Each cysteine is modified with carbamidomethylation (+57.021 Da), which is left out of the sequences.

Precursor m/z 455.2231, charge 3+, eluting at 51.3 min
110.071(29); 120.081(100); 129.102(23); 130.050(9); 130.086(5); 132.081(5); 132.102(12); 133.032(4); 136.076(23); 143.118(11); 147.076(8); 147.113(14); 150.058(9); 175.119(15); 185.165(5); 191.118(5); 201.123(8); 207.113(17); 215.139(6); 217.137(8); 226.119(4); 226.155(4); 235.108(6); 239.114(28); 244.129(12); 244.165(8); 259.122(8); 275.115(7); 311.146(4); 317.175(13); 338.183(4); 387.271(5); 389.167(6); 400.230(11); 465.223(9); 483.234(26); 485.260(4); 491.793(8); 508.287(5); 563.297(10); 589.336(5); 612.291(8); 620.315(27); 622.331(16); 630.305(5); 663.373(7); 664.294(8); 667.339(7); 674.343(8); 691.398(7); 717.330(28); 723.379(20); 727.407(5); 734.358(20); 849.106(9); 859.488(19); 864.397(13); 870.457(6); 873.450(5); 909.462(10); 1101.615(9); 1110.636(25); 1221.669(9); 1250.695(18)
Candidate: HTPFFNGYRPQ (firm)
Modifications: none | Molecular formula: C64H86N18O16 | Calculated mass: 1362.6469 Da | Error: +0.4 ppm | Matched intensity: 47% | Bonds covered: 8 of 10 | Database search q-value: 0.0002 | Observed mass: 1362.647 Da
Fragment annotation:
110.071  imm(H)
120.081  imm(F)
130.050  y1-NH3
136.076  imm(Y)
147.076  y1
226.119  y2-H2O
239.114  b2
244.129  y2
400.230  y3
465.223  b4-H2O
483.234  b4
563.297  y4
612.291  b5-H2O
620.315  y5
630.305  b5
717.330  y6-NH3
734.358  y6
864.397  y7-NH3

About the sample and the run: enzyme=trypsin. Spectra were acquired on Orbitrap Exploris 480.